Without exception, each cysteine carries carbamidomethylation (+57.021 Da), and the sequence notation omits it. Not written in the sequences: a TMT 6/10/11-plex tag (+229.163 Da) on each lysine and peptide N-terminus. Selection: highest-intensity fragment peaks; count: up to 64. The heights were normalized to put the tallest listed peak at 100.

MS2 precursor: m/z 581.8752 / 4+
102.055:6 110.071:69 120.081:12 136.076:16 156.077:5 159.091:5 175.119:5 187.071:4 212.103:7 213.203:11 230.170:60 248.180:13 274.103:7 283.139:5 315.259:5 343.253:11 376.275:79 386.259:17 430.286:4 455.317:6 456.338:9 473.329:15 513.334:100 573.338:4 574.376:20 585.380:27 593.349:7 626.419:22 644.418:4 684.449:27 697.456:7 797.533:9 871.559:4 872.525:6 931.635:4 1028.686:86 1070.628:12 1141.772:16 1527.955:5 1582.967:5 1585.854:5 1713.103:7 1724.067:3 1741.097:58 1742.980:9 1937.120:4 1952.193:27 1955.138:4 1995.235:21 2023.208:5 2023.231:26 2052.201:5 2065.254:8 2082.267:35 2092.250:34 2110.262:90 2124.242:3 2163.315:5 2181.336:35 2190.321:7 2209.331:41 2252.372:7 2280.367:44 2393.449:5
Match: LLEVLSGEILPKPTK [0.95] / LLEVLSGEILPKTPK [0.05]
These differ by one swap of neighbours.
Modified residues: only the fixed ones | Calculated monoisotopic mass: 2323.4699 Da | Mass error: +0.8 ppm | Bonds covered: 11 of 14 | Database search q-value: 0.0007 | Protein: Spectrin beta chain, non-erythrocytic 2 (SPTBN2, O15020) | Protein positions: 94-108 | Protein's organism: Homo sapiens | Stretches of unproven order: S6-E8, P13-T14
Annotation for the first candidate:
102.06	immonium E
230.17	intact tag
274.10	internal SGE
315.26	a1+
343.25	b1+
376.28	y1+
456.34	b2+
574.38	y3+
585.38	b3+
684.45	b4+
797.53	b5+
931.64	y4+
1028.69	y5+
1070.63	b8+
1141.77	y6+
1527.96	y10+

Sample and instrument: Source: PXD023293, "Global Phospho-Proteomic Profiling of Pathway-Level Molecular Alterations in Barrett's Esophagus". The sample analysed here came from Homo sapiens. Proteins were cut into peptides with trypsin. The mass spectrometer was Q Exactive HF-X. The peak lists were processed by MaxQuant, which moves fragments of known charge to their 1+ m/z.